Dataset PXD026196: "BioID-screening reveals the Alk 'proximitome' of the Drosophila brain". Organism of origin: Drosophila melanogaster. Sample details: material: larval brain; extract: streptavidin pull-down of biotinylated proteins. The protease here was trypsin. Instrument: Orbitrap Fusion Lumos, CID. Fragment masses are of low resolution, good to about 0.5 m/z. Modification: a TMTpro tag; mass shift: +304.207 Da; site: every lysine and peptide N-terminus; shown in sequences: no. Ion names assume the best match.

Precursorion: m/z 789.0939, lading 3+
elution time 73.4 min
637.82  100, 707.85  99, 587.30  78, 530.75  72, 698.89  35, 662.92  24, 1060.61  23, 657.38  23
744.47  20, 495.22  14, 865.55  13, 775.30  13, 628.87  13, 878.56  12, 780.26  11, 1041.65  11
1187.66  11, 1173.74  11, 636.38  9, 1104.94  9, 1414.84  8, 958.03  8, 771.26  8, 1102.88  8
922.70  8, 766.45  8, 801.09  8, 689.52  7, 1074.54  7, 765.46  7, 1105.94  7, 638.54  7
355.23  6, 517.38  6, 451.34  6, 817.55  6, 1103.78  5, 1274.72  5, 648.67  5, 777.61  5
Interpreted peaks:
- 451.34: y1 +K
- 636.38: y3 +NA
- 765.46: y4 +E
- 878.56: y5 +L
- 1041.65: y6 +Y
- 1074.54: b8
- 1187.66: b9 +L
- 662.92: b10++ +H
- 744.47: b11++ +Y
- 801.09: b12++ +L
- 865.55: b13++ +E
- 922.70: b14++ +N
- 958.03: b15++ +A
- 1274.72: y8-NH3
- 657.38: b4-NH3
- 637.82: y8-H2O++ or y8-NH3++
ID: GQSPAEAELHYLENAK
Confidence in the match: almost certain
PTMs: only the fixed ones
Formula: C92[13C]14H167N23[15N]4O33
Theoretical neutral mass: 2364.2571 Da
Precursor mass error: +1.2 ppm
Matched intensity: 37%
Bonds covered: 8 of 15
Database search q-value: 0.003